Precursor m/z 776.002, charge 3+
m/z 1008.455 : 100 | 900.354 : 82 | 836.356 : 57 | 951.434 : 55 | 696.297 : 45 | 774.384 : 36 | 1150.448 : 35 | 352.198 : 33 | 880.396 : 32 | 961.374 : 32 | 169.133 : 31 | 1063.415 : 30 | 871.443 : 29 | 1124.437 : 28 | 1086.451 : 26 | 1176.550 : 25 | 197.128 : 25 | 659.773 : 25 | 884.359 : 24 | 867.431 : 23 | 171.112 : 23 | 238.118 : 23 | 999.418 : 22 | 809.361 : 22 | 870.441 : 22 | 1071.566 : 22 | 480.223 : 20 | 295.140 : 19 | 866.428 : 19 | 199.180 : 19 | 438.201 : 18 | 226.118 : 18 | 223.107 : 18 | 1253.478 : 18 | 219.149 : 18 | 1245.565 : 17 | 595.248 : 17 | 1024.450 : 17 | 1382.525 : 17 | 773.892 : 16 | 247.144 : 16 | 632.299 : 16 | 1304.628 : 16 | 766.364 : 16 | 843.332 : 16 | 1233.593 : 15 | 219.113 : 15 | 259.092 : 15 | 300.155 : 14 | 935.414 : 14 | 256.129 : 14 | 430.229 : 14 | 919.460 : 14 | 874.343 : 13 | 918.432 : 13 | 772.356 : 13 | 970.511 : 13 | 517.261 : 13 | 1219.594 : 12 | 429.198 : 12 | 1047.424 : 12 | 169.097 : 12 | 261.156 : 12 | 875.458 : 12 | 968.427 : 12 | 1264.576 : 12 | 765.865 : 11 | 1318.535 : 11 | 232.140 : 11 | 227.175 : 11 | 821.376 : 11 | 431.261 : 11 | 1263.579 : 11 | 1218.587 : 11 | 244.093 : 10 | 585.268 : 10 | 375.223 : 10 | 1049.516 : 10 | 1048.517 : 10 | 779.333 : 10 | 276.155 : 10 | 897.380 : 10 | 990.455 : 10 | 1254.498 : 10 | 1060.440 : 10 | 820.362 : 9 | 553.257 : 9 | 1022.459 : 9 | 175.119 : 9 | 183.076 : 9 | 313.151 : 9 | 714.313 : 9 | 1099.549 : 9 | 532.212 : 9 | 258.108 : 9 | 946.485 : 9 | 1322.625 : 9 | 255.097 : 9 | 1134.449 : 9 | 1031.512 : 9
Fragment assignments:
1008.455  b10
900.354  y8
836.356  y8-CH4SO
951.434  b9
696.297  y6
1150.448  y10
352.198  b3
880.396  b8
1063.415  y9
1086.451  y10-CH4SO
1176.550  b12
197.128  b2-H2O
659.773  y12^2+
238.118  int(PAS-H2O)
999.418  y9-CH4SO
809.361  b7
480.223  y4
226.118  int(AGP)
1245.565  b13-H2O
595.248  y5
632.299  y6-CH4SO
843.332  y7
256.129  int(PAS)
1047.424  y20-H2O^2+
1264.576  b13 iso1
1318.535  y12
232.140  y2
1263.579  b13
779.333  y7-CH4SO
553.257  b11^2+
175.119  y1
313.151  int(GPAS)
532.212  y9^2+
Matches: {"TLHPDNMAAGPASYGM(ox)TDTM(ox)GR": "secure, 99%"}
Formula: C94H148N28O35S3; Cleavages seen: 15 of 21; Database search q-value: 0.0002; Precursor neutral mass: 2324.984 Da; Stretches of unproven order: T1-H3, P4-M7, T19-M20

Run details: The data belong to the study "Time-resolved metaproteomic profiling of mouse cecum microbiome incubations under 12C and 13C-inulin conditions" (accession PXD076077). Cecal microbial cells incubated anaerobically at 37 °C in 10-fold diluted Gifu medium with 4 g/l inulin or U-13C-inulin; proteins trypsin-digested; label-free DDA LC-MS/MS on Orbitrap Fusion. enzyme=trypsin. Instrument and fragmentation method: Orbitrap Fusion, HCD.